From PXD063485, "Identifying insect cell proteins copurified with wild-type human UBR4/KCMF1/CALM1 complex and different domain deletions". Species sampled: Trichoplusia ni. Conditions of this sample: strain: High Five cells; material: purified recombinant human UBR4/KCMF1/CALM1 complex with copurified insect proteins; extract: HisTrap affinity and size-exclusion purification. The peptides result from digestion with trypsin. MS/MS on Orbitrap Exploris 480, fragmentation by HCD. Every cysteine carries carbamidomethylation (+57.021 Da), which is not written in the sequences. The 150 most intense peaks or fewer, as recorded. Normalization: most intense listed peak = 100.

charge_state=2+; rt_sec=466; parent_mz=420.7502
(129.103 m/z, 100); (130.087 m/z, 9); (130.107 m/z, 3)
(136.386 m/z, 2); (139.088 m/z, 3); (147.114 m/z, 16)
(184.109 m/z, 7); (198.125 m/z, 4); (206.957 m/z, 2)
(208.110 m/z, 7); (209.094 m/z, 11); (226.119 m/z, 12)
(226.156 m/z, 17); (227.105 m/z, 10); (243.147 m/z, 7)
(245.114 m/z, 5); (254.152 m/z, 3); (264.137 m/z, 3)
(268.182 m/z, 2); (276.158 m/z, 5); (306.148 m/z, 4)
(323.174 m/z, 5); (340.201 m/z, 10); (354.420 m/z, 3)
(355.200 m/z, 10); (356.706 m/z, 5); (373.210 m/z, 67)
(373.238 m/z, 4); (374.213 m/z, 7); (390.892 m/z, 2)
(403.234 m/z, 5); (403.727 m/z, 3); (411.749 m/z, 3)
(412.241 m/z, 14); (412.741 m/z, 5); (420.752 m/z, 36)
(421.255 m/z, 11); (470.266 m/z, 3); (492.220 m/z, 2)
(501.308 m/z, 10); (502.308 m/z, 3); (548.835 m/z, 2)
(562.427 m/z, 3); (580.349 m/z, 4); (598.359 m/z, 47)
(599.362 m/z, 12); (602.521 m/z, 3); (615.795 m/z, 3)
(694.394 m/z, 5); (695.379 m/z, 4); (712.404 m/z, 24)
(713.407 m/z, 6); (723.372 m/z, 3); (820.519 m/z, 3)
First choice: KNPKPEK
Posterior probability: 99%
Modified residues: none
Chemical formula: C37H65N11O11
Share of listed intensity explained: 85%
Bonds covered: 6 of 6
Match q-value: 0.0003
Source protein: Large ribosomal subunit protein eL6 (LOC113503104, A0A7E5WJ27)
Location: 58-64
Protein's organism: Trichoplusia ni
Residues the ladder does not order: none
Fragment assignments:
129.103	y1-18
130.087	y1-17
130.107	y1-18 13C
147.114	y1
209.094	int PE-18
226.119	b2-17
226.156	int PK
227.105	int PE
243.147	b2
276.158	y2
323.174	b3-17
340.201	b3
355.200	y3-18
356.706	y6^2
373.210	y3
374.213	y3 13C
411.749	precursor-18^2
412.241	precursor-17^2
412.741	precursor-17^2 13C
420.752	precursor^2
421.255	precursor^2 13C
501.308	y4
502.308	y4 13C
580.349	y5-18
598.359	y5
599.362	y5 13C
694.394	b6
695.379	y6-17
712.404	y6
713.407	y6 13C